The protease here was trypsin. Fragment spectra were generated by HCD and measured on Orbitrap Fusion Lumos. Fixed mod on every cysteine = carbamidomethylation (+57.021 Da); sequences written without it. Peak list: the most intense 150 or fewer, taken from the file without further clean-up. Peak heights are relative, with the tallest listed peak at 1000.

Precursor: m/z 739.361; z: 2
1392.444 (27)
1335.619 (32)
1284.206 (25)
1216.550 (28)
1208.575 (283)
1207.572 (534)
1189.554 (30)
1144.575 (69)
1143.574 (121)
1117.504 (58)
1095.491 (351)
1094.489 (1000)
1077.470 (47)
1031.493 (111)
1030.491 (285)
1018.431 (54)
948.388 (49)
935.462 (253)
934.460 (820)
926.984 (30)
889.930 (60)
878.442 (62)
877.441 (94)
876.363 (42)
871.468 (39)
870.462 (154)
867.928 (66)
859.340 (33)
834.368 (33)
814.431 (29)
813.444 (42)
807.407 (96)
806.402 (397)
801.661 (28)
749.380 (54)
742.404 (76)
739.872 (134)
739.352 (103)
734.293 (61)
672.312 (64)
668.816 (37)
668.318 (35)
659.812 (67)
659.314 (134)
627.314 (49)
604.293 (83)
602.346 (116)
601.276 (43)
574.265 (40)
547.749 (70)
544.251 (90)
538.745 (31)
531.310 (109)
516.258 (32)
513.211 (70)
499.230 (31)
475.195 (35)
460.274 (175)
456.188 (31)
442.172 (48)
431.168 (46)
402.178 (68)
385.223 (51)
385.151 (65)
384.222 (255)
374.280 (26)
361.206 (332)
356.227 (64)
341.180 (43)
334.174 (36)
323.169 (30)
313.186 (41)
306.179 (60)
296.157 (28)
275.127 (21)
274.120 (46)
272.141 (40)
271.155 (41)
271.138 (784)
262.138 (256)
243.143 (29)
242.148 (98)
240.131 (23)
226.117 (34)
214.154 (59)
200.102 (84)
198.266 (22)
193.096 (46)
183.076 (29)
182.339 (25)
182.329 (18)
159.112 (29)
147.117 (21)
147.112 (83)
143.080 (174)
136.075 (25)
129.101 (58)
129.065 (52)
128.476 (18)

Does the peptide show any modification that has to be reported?
Yes, modified as follows: oxidation on M9.

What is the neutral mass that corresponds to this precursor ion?
That works out to 1476.707 Da: (m/z − 1.00728) × 2.

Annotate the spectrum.
147.112 = y1+, 262.138 = y2+, 361.206 = y3+, 460.274 = y4+, 531.310 = y5+, 602.346 = y6+, 749.380 = y7+, 806.402 = y8+, 877.441 = y9+, 934.460 = y10+, 1094.489 = y11+, 547.749 = y11++, 1207.572 = y12+, 604.293 = y12++, 1335.619 = y13+, 668.318 = y13++, 143.080 = b2+, 271.138 = b3+, 384.222 = b4+, 544.251 = b5+, 601.276 = b6+, 672.312 = b7+, 876.363 = b9+, 1018.431 = b11+, 1117.504 = b12+, 129.101 = y1-H2O+, 742.404 = y8-CH4SO+, 813.444 = y9-CH4SO+, 870.462 = y10-CH4SO+, 1030.491 = y11-CH4SO+, 1077.470 = y11-NH3+, 538.745 = y11-H2O++, 1143.574 = y12-CH4SO+, 1189.554 = y12-H2O+, 659.314 = y13-H2O++, 859.340 = b9-NH3+, 243.143 = a3+, 356.227 = a4+, 516.258 = a5+, 739.352 = precursor++, 129.065 = int GA, 200.102 = int AQ, 214.154 = int QL-CO, 242.148 = int QL, 274.120 = int LC, 313.186 = int AQL, 402.178 = int QLC, 272.141 = b3+ iso1, 385.223 = b4+ iso1, 659.812 = y13-H2O++ iso1, 668.816 = y13++ iso1, 807.407 = y8+ iso1, 871.468 = y10-CH4SO+ iso1, 878.442 = y9+ iso1, 935.462 = y10+ iso1, 1031.493 = y11-CH4SO+ iso1, 1095.491 = y11+ iso1, 1144.575 = y12-CH4SO+ iso1, 1208.575 = y12+ iso1

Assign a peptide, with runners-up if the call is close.
AAQLCGAGM[Oxidation]AAVVDK
Reliability: 0.99